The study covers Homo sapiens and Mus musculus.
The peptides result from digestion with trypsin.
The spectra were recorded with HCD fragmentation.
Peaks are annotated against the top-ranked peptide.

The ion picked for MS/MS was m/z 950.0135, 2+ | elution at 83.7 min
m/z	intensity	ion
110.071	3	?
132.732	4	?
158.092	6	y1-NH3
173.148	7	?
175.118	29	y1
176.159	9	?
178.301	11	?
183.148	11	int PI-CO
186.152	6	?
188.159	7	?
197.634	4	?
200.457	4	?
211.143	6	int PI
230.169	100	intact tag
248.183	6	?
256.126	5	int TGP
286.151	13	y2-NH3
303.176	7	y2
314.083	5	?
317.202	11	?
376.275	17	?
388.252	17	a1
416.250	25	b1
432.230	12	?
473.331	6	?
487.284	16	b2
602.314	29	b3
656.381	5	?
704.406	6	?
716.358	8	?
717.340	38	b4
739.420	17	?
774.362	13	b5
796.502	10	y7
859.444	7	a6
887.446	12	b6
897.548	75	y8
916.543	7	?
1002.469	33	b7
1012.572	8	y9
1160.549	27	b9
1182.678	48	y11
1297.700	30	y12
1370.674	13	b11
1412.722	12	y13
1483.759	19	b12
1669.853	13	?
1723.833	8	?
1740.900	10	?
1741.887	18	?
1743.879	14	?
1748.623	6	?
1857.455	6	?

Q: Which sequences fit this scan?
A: (+229.16)-WADDGLDTGPILLQR
Confidence in the match: confident

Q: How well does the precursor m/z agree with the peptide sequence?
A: By calculation the m/z is 950.0123, which means an error of +1.3 ppm.